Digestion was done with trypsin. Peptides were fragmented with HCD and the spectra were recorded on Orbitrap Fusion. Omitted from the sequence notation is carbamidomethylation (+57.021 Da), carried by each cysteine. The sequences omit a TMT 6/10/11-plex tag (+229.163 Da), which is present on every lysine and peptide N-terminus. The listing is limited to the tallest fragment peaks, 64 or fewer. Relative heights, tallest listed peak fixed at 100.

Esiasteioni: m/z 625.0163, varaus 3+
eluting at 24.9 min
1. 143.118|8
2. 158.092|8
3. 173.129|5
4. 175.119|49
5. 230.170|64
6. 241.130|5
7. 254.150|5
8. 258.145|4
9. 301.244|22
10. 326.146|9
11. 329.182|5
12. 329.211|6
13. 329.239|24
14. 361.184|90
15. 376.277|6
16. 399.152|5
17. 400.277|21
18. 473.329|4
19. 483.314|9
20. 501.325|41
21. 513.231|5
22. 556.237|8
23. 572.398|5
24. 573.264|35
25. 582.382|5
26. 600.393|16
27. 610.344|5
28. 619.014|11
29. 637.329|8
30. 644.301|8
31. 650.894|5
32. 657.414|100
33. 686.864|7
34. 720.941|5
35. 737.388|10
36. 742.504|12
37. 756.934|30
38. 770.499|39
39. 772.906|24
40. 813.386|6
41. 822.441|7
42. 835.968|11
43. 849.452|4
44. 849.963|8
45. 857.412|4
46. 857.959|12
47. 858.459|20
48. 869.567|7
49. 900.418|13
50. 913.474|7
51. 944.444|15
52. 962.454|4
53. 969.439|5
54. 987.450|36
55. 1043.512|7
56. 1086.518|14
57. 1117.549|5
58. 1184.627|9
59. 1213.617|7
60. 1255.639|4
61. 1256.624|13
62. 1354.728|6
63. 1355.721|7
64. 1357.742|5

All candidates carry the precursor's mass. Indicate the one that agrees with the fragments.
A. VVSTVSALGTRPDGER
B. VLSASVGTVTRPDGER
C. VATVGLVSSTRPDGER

Selected: C, VATVGLVSSTRPDGER.

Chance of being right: 0.99
Ion assignments: y1-NH3 (158.092) | y1 (175.119) | cleaved tag (230.170) | internal TVG (258.145) | a1 (301.244) | internal ATVG (329.182) | b1 (329.239) | y3 (361.184) | internal PDGE (399.152) | b2 (400.277) | a3 (473.329) | b3-H2O (483.314) | b3 (501.325) | y5-NH3 (556.237) | a4 (572.398) | y5 (573.264) | b4-H2O (582.382) | b4 (600.393) | prec-H2O+++ (619.014) | y12++ (637.329) | b11++ (650.894) | b5 (657.414) | y13++ (686.864) | y14++ (737.388) | a6 (742.504) | b13++ (756.934) | b6 (770.499) | y15++ (772.906) | y7-NH3 (813.386) | b15++ (849.963) | b7 (869.567) | y8-NH3 (900.418) | y9-NH3 (987.450) | y10-NH3 (1086.518) | y12-H2O (1255.639) | y12-NH3 (1256.624)